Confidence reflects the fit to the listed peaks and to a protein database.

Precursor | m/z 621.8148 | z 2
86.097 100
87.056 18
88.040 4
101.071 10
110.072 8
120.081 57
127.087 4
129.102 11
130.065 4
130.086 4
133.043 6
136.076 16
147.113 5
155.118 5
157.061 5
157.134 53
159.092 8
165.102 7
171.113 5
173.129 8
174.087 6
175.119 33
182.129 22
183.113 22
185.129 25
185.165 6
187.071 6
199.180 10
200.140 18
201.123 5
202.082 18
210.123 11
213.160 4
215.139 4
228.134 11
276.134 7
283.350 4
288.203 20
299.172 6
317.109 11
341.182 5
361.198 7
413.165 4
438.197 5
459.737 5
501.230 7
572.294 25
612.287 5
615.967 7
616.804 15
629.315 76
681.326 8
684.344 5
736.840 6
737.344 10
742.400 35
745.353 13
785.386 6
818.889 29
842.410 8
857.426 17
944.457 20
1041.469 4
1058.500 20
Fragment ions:
ion	m/z
y1	175.119
y2	361.198
y4	572.294
y5	629.315
y6	742.400
y7	857.426
y8	944.457
y9	1058.500
b2	185.129
b3	299.172
b5	501.230
y5-NH3	612.287
y9-NH3	1041.469
a2	157.134
internal-LG	171.113
internal-NS-CO	174.087
internal-LN-CO	200.140
internal-NS	202.082
internal-LN	228.134
internal-NSD	317.109
immonium L/I	86.097
immonium N	87.056
immonium D	88.040
immonium W	159.092
Sequence: ALNSDLGPNWR (99%)
Mods: none
Calculated monoisotopic mass: 1241.6153 Da
Precursor error: -0.2 ppm
Intensity explained: 57%
From protein: Atypical kinase COQ8A, mitochondrial (coq8aa, A0A8C4E9I2)
Location: 331-341
Observed mass: 1241.615 Da

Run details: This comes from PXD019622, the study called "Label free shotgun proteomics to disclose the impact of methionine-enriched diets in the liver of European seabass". The biological material was derived from Dicentrarchus labrax. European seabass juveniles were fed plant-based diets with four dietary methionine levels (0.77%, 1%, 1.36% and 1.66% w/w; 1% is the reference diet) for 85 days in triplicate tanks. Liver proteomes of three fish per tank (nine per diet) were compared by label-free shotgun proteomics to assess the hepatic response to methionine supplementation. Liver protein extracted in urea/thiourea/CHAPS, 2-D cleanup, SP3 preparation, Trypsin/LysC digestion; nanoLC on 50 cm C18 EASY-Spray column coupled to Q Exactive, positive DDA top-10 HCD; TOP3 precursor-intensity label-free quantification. The sample: material: liver; time: 85 days of feeding. Digestion enzyme: trypsin. Run on Q Exactive.